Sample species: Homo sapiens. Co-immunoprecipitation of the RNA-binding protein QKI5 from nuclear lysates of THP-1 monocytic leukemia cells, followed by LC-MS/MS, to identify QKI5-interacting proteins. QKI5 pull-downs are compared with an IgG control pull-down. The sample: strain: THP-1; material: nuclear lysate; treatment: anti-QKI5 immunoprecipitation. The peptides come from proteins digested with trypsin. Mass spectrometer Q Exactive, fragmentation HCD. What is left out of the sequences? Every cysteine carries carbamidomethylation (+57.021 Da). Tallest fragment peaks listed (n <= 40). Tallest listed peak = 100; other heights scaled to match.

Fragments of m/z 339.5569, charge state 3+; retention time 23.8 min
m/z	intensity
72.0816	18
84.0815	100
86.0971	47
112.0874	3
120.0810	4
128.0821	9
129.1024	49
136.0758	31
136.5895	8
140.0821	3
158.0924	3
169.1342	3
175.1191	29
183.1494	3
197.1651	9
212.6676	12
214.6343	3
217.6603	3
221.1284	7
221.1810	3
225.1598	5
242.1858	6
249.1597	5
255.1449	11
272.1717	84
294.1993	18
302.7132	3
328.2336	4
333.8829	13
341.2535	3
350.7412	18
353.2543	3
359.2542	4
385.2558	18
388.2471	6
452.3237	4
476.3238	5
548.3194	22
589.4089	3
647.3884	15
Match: KIKVYLPR (99%)
Molecular formula: C49H85N13O10
Monoisotopic mass: 1015.6542 Da
Precursor error: -5.3 ppm
Explained intensity: 72%
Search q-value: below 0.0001
From protein: Ovalbumin (SERPINB14, P01012)
Residues: 278-285
Protein's organism: Gallus gallus
Residues the ladder does not order: K1-I2
Peak labels: 72.08 [immonium V]; 84.08 [immonium K-NH3]; 86.10 [immonium L/I]; 112.09 [immonium R-NH3]; 136.08 [immonium Y]; 136.59 [y2^2]; 158.09 [y1-NH3]; 175.12 [y1]; 225.16 [b2-NH3]; 242.19 [b2]; 255.14 [y2-NH3]; 272.17 [y2]; 333.88 [precursor-NH3^3]; 341.25 [IKV internal]; 353.25 [b3-NH3]; 385.26 [y3]; 388.25 [y6^2]; 452.32 [b4-NH3]; 548.32 [y4]; 647.39 [y5]